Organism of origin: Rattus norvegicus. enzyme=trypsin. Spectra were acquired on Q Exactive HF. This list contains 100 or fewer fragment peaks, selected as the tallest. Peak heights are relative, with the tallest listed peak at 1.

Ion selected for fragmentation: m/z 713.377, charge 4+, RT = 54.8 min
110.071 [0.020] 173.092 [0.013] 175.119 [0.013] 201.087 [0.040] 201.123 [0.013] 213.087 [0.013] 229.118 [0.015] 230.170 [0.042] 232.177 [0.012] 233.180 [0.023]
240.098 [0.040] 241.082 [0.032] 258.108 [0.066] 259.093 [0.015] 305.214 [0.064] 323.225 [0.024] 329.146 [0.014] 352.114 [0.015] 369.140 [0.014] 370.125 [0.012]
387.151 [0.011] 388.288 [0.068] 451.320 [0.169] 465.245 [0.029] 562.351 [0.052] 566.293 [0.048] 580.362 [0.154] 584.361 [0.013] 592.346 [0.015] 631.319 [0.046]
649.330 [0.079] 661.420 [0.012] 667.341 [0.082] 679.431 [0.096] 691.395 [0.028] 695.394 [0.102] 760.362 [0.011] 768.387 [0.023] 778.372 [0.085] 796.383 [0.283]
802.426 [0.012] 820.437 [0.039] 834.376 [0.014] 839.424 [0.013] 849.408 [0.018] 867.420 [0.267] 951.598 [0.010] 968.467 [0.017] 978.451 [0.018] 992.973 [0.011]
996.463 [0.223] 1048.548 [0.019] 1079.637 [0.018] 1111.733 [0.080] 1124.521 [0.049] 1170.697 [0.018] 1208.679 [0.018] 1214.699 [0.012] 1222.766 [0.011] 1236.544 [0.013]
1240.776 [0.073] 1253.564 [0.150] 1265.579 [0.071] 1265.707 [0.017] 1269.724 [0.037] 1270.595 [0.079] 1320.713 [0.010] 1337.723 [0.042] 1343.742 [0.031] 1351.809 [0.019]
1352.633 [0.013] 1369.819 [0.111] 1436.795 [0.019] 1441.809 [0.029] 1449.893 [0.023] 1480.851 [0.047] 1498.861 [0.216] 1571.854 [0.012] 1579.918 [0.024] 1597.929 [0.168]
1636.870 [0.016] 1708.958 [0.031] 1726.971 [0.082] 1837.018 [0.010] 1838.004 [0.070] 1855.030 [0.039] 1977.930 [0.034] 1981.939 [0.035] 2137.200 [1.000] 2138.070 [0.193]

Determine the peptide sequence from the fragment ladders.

Precursor neutral mass is 2849.479 Da (m/z 713.377, charge state 4+).

With water plus a proton (19.018) as the starting point, the y ladder from the C-terminus reads:
y1 451.320: +432.302 = K(+304.21)
y2 580.362: +129.042 = E
y3 679.431: +99.069 = V
y4 1111.733: +432.302 = K(+304.21)
y5 1240.776: +129.043 = E
y6 1369.819: +129.043 = E
y7 1498.861: +129.042 = E
y8 1597.929: +99.068 = V
y9 1726.971: +129.042 = E
y10 1855.030: +128.059 = Q
How far from the last y ion to MH+? 995.46 = an unassigned stretch

b ions in order from the N-terminus, measured from a proton (1.007):
b1 465.245: +464.238 = C(+57.02) with the terminal +304.21
b2 566.293: +101.048 = T
b3 667.341: +101.048 = T
b4 796.383: +129.042 = E
b5 867.420: +71.037 = A
b6 996.463: +129.043 = E
b7 1124.521: +128.058 = Q
b8 1253.564: +129.043 = E
b9 1352.633: +99.069 = V

Record: peptide [TMTpro]-C[Carbamidomethyl]TTEAEQEVEEEK[TMTpro]VEK[TMTpro], matched; mass 2849.479 Da, calculated.

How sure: almost certain, 99%
Fragment ions: 796.38 [b4] | 867.42 [b5] | 996.46 [b6] | 1498.86 [y7] | 451.32 [y1] | 1597.93 [y8] | 580.36 [y2] | 1253.56 [b8] | 1369.82 [y6] | 679.43 [y3] | 778.37 [b4-H2O] | 1726.97 [y9] | 667.34 [b3] | 1111.73 [y4] | 649.33 [b3-H2O] | 1240.78 [y5] | 1838.00 [y10-NH3] | 258.11 [int(EQ)] | 305.21 [intact tag] | 562.35 [y2-H2O] | 1124.52 [b7] | 566.29 [b2] | 1480.85 [y7-H2O] | 201.09 [int(EA)] | 240.10 [int(EQ-H2O)] | 820.44 [int(EEEK[TMTpro])] | 1855.03 [y10] | 241.08 [int(EE-H2O)] | 1708.96 [y9-H2O] | 465.25 [b1] | 691.40 [int(EEK[TMTpro])] | 1579.92 [y8-H2O] | 768.39 [a4] | 1351.81 [y6-H2O] | 849.41 [b5-H2O] | 978.45 [b6-H2O] | 968.47 [a6] | 229.12 [int(EV)] | 259.09 [int(EE)] | 329.15 [int(AEQ)] | 369.14 [int(EQE-H2O)] | 1236.54 [b8-NH3] | 201.12 [int(EV-CO)] | 1352.63 [b9] | 839.42 [a5] | 173.09 [int(EA-CO)] | 661.42 [y3-H2O] | 1222.77 [y5-H2O] | 387.15 [int(EQE)] | 1837.02 [y10-H2O]